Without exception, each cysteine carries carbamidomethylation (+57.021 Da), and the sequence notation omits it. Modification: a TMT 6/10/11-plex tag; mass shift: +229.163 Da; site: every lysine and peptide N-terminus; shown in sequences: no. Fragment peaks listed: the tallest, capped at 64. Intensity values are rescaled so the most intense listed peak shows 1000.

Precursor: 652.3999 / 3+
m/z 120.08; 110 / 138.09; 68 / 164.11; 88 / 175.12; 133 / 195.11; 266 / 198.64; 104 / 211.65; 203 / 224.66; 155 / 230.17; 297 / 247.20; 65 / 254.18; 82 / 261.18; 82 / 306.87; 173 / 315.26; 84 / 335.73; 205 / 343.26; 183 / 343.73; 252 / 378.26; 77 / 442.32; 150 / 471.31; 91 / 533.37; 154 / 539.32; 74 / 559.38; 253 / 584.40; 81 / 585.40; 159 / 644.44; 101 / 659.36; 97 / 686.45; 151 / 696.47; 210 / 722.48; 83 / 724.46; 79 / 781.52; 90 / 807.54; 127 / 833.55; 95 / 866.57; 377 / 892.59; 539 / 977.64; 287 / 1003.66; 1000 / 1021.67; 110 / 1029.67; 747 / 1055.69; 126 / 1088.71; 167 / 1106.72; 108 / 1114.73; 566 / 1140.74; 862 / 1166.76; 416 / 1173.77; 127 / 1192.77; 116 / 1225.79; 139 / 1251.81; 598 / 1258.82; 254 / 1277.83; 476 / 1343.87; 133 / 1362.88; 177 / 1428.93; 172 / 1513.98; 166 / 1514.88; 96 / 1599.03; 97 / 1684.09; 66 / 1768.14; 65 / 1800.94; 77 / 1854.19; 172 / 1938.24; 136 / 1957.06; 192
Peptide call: IVPGQFLAVDPKGR, high
Chemical formula: C85[13C]8H153N21[15N]2O22 | Monoisotopic mass: 1954.1770 Da | Precursor error: +0.5 ppm | Share of listed intensity explained: 13% | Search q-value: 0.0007 | From protein: Splicing factor 3B subunit 3 (SF3B3, Q15393) | Taxon: Homo sapiens | Observed mass: 1954.178 Da | Order not shown by the fragments: P3-Q5, F6-D10, P11-G13
Fragment annotation:
m/z 230.17: cleaved tag
m/z 343.73: y4^2
m/z 696.47: a5
m/z 343.26: b1
m/z 686.45: y4
m/z 442.32: b2
m/z 175.12: y1
m/z 120.08: imm(F)
m/z 315.26: a1
m/z 724.46: b5

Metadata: Origin (species): Homo sapiens. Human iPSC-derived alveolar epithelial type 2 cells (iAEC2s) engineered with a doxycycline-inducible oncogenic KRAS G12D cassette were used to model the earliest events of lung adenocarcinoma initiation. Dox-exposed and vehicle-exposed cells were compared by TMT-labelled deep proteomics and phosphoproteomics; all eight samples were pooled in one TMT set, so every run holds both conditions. Digestion protease: trypsin. The measurements were made on Q Exactive HF-X. The software merged each recognised isotope cluster into one peak at charge 1.